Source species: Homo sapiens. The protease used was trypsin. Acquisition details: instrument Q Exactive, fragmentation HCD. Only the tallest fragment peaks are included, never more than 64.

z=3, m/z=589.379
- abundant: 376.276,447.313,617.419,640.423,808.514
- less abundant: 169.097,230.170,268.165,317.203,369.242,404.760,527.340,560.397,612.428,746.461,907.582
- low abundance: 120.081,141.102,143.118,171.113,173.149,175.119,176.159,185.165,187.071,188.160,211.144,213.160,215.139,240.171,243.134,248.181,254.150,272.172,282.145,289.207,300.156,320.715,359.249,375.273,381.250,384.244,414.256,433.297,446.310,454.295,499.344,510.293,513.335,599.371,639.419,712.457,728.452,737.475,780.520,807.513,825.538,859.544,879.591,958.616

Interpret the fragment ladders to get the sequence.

The neutral mass is 1765.115 Da for the 3+ precursor at m/z 589.379.

y ions, from the C-terminus, starting at water plus a proton (19.018):
y1 376.276: +357.258 = K(+229.16)
y2 447.313: +71.037 = A
y3 560.397: +113.084 = L/I
y4 617.419: +57.022 = G
y5 746.461: +129.042 = E
y6 859.544: +113.083 = L/I
y7 958.616: +99.072 = V
The last y ion falls 807.51 short of MH+, which corresponds to a gap of unknown composition

The b ions, taken from the N-terminus, build up from a proton (1.007):
b1 317.203: +316.196 = S with the terminal +229.16
b2 414.256: +97.053 = P
b3 527.340: +113.084 = L/I
b4 640.423: +113.083 = L/I
b5 737.475: +97.052 = P
b6 808.514: +71.039 = A
b7 907.582: +99.068 = V

The peptide [TMT6plex]-SPLLPAVLEGLAK[TMT6plex] is the match, with a theoretical mass of 1765.112 Da. The ladders do not distinguish L from I.

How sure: 99%
Marked peaks:
640.423: b4
447.313: y2
808.514: b6
376.276: y1
617.419: y4
527.340: b3
230.170: whole tag
907.582: b7
169.097: int(PA)
746.461: y5
317.203: b1
612.428: a4
560.397: y3
268.165: int(PAV)
859.544: y6
499.344: a3
141.102: int(PA-CO)
243.134: int(LE)
300.156: int(LEG)
780.520: a6
215.139: int(LE-CO)
728.452: y5-H2O
879.591: a7
185.165: int(VL-CO)
737.475: b5
213.160: int(VL)
211.144: int(PL)
143.118: int(AV-CO)
187.071: int(EG)
282.145: int(LEG-H2O)
510.293: int(PAVLE)
171.113: int(AV)
381.250: int(LPAV)
958.616: y7
359.249: y1-NH3
289.207: a1
414.256: b2